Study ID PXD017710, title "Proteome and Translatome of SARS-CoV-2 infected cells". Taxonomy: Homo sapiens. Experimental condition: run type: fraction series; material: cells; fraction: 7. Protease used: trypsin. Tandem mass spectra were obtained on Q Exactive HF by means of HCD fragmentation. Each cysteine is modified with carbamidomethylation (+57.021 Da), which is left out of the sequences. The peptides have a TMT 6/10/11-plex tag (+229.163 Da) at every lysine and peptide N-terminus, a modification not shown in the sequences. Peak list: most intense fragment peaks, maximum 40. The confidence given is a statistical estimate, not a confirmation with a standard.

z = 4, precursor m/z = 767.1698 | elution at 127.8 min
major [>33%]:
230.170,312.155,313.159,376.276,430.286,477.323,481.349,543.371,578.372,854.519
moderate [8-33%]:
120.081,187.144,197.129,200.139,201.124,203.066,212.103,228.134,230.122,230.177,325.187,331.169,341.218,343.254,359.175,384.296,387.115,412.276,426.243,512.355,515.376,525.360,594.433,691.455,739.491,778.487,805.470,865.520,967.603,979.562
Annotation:
543.371,b3
854.519,b6
578.372,y3
430.286,b2
477.323,y2
230.170,whole tag
312.155,int PVD
376.276,y1
228.134,int LN
515.376,a3
739.491,b5
525.360,b3-H2O
343.254,b1
203.066,int SD
691.455,y4
201.124,int SI
967.603,b7
200.139,int LN-CO
778.487,y5
979.562,y7
359.175,int MLN
341.218,int LNI
865.520,y6
197.129,int PV
412.276,b2-H2O
Best hit: ISIPVDISDSDMMLNIINSSITTK
P(correct): 0.99
Theoretical neutral mass: 3064.6442 Da
Protein match: T-complex protein 1 subunit gamma (CCT3, P49368)
Protein's organism: Homo sapiens
Measured neutral mass: 3064.650 Da